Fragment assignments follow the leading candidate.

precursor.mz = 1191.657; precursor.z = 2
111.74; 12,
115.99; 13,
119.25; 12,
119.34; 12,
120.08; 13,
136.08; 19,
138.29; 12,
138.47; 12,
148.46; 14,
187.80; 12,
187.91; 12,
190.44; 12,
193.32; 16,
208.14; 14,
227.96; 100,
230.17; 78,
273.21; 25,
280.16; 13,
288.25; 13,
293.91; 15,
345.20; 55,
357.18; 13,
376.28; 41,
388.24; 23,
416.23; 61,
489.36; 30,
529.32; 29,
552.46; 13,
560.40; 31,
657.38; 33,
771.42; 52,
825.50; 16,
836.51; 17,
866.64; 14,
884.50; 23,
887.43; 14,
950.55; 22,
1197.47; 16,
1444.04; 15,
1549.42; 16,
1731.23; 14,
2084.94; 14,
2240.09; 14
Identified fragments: 120.08 -> imm F; 136.08 -> imm Y; 230.17 -> cleaved tag; 345.20 -> b1; 357.18 -> int LNE; 376.28 -> y1; 388.24 -> a2; 416.23 -> b2; 489.36 -> y2; 529.32 -> b3; 560.40 -> y3; 657.38 -> b4; 771.42 -> b5; 836.51 -> y5; 884.50 -> b6; 950.55 -> y6
Likeliest peptide: (+229.16)-DAIQNLNGYTLNEFAIK(+229.16)
Match confidence: confident, 99%
Modified residues: a TMT 6/10/11-plex tag on the N-terminus and a TMT 6/10/11-plex tag on K17
Formula: C102[13C]8H174N24[15N]2O32
Bonds covered: 11 of 16
Source protein: RNA-binding protein lark (lark, Q94901)
Measured neutral mass: 2381.299 Da

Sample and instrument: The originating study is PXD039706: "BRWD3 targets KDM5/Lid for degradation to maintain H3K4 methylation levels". Species: Drosophila melanogaster. The sample: material: embryos; time: 18-24 h after egg laying; extract: anti-HA immunoprecipitation; mixed conditions: BRWD3-HA IP and Oregon-R control IP, 3 replicates each. Enzymatic digestion was performed using trypsin. Mass spectrometer Orbitrap Fusion, fragmentation HCD.